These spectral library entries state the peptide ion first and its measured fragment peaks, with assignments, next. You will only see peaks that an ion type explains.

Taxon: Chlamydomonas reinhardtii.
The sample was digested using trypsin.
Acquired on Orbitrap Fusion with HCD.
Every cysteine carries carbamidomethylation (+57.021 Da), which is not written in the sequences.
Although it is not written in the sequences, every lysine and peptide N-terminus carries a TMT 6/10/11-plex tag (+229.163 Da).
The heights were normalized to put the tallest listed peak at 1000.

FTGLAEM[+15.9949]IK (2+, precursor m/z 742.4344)
m/z:230.170 intensity:91 assignment:tag ion
m/z:349.245 intensity:22 assignment:a1
m/z:376.276 intensity:49 assignment:y1
m/z:377.239 intensity:44 assignment:b1
m/z:478.287 intensity:25 assignment:b2
m/z:489.361 intensity:20 assignment:y2
m/z:535.308 intensity:21 assignment:b3
m/z:572.398 intensity:29 assignment:y3-CH4SO
m/z:620.399 intensity:15 assignment:a4
m/z:648.394 intensity:39 assignment:b4
m/z:710.435 intensity:1000 assignment:prec-CH4SO++
m/z:719.433 intensity:29 assignment:b5
m/z:733.433 intensity:13 assignment:prec-H2O++
m/z:772.476 intensity:27 assignment:y5-CH4SO
m/z:820.479 intensity:14 assignment:a6
m/z:836.480 intensity:11 assignment:y5
m/z:848.476 intensity:45 assignment:b6
m/z:931.516 intensity:24 assignment:b7-CH4SO
m/z:942.587 intensity:26 assignment:y7-CH4SO
m/z:995.495 intensity:10 assignment:b7
m/z:1006.587 intensity:12 assignment:y7
m/z:1043.633 intensity:40 assignment:y8-CH4SO
m/z:1107.631 intensity:20 assignment:y8
m/z:1108.609 intensity:16 assignment:b8
Match confidence: 99%